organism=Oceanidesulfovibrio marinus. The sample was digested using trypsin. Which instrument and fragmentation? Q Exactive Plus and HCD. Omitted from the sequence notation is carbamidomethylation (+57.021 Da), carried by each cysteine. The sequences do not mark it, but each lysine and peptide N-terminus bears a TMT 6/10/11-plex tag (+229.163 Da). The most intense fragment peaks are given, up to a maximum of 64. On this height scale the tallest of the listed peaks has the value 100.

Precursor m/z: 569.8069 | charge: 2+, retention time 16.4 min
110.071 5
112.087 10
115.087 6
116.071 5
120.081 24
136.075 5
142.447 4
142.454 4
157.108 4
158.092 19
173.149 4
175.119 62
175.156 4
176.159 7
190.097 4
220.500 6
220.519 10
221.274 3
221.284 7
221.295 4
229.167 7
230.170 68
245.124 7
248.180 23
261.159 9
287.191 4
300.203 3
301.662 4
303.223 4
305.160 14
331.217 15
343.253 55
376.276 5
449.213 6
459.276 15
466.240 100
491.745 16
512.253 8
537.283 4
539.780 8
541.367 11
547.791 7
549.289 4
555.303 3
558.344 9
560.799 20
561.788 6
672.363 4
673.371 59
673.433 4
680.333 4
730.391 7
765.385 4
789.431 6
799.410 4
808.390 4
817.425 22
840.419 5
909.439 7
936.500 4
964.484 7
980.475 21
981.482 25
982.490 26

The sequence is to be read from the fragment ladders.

Converting the precursor at m/z 569.8069 (2+) to neutral mass gives 1137.599 Da.

Reading the y ions from the C-terminus, with water plus a proton (19.018) as the start:
y1 175.119: +156.101 = R
y(n) 466.240: +291.121 = perhaps Q + Y (order unknown)
y(n) 680.333: +214.093 = perhaps D + V (order unknown)
y(n) 808.390: +128.057 = Q
Last y ion to whole peptide (MH+): 330.22 = T with the terminal +229.16

b series (read from the N-terminus; start 1.007, a proton):
b1 331.217: +330.210 = T with the terminal +229.16
b2 459.276: +128.059 = Q
b3 558.344: +99.068 = V
b4 673.371: +115.027 = D
b5 730.391: +57.020 = G
b6 817.425: +87.034 = S
b7 964.484: +147.059 = F
MH+ less water exceeds the last b ion by 156.11, corresponding to R

So the match is TQVDGSFR, and its mass works out to 1137.598 Da.

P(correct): 99%
Interpreted peaks: immonium R-NH3 (112.087) | immonium F (120.081) | y1-H2O+ (157.108) | y1-NH3+ (158.092) | y1+ (175.119) | cleaved tag (230.170) | a1+ (303.223) | y2-NH3+ (305.160) | b1+ (331.217) | y4-NH3+ (449.213) | b2+ (459.276) | y4+ (466.240) | b3+ (558.344) | precursor-H2O++ (560.799) | b4+ (673.371) | y6+ (680.333) | b5+ (730.391) | a6+ (789.431) | b6-H2O+ (799.410) | y7+ (808.390) | b6+ (817.425) | a7+ (936.500) | b7+ (964.484)